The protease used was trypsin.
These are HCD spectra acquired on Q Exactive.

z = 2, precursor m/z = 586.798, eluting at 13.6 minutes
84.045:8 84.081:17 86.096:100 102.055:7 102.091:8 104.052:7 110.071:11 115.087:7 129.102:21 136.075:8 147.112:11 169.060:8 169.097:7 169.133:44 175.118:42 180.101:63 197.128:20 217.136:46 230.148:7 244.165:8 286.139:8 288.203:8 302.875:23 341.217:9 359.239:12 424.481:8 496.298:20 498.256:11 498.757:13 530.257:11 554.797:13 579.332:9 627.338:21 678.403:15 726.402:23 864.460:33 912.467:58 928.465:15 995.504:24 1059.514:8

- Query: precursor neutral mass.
  With 1.00728 as the proton mass, (m/z − 1.00728) × 2 = 1171.581 Da.

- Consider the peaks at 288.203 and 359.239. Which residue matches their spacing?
  gap=71.036; residue=alanine (A); residue mass=71.037

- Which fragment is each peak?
  175.12 y_1, 288.20 y_2, 359.24 y_3, 496.30 y_4, 627.34 y_5, 726.40 y_6, 912.47 y_8, 1059.51 y_9, 530.26 y_9(2+), 995.50 y_9-64, 498.26 y_9-64(2+), 197.13 b_2-64, 554.80 parent-64(2+), 286.14 internal-GEV, 84.05 imm(E-18), 86.10 imm(L/I), 102.06 imm(E), 104.05 imm(M), 110.07 imm(H), 498.76 y_9-64(2+) M+1

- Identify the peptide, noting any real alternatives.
  IM[+15.9949]GEVMHALR
Conf.: 0.99